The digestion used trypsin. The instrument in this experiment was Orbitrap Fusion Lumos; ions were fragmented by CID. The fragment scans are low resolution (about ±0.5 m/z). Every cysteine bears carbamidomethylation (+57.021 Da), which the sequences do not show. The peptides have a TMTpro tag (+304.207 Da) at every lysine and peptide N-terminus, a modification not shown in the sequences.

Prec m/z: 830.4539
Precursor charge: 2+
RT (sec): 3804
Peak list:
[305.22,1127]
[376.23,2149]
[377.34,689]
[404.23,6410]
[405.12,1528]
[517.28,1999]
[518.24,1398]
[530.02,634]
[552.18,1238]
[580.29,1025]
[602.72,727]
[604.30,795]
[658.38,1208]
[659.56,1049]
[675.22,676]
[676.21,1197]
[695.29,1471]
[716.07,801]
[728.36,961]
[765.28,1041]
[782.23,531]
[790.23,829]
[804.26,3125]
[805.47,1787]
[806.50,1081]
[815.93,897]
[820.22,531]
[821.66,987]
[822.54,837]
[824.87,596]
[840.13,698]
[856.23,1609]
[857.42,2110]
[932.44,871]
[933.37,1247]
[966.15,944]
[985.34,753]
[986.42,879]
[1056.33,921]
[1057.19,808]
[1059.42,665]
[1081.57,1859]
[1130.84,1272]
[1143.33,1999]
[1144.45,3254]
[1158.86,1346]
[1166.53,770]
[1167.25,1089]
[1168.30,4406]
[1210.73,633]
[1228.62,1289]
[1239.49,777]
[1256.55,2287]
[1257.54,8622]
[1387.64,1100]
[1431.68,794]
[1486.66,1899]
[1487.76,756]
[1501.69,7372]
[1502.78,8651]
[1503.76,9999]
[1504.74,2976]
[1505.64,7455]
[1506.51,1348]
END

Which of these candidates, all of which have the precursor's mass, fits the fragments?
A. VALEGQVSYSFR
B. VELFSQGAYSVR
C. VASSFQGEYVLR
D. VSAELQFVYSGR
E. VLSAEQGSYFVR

Answer: E, VLSAEQGSYFVR. The number of matched b and y ions is 3 for A, 2 for B, 2 for C, 6 for D and 13 for E.

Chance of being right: 99%
Annotated peaks: y6 (728.36), y7 +Q (856.23), y8 +E (985.34), y9 +A (1056.33), y10 +S (1143.33), y11 +L (1256.55), b1 +V (404.23), b2 +L (517.28), b3 +S (604.30), b4 +A (675.22), b5 +E (804.26), b6 +Q (932.44), b8-NH3 (1059.42), a1 (376.23), precursor-H2O++ (821.66), b1 M+1 (405.12)